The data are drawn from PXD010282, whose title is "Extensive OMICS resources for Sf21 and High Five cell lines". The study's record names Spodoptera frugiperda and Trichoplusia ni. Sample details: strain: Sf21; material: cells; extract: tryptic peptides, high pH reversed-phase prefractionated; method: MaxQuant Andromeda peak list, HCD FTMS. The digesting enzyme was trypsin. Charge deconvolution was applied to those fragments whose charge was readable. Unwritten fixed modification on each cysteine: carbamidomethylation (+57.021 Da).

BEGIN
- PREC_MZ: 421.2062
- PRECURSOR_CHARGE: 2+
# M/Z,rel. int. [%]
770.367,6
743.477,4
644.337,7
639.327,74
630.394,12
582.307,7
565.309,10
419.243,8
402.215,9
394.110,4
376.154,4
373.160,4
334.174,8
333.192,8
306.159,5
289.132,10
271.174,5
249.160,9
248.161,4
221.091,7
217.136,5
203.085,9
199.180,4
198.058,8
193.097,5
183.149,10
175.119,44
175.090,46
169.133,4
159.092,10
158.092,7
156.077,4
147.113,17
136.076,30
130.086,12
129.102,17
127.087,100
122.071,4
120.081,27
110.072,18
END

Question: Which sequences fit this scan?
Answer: AMGYLMR
Reliability: confident

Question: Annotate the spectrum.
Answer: 175.12 y1 +R, 306.16 y2 +M, 419.24 y3 +L, 582.31 y4 +Y, 639.33 y5 +G, 770.37 y6 +M, 203.09 b2 +AM, 158.09 y1-NH3, 289.13 y2-NH3, 402.22 y3-NH3, 175.09 a2, 193.10 internal GY-CO, 221.09 internal GY, 334.17 internal GYL, 136.08 imm(Y)

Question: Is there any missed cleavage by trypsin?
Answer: No missed sites.

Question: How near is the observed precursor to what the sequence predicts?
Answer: Error -0.9 ppm vs. calculated m/z 421.2066.

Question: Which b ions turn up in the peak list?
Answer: b2.

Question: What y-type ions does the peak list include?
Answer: y1, y2, y3, y4, y5 and y6.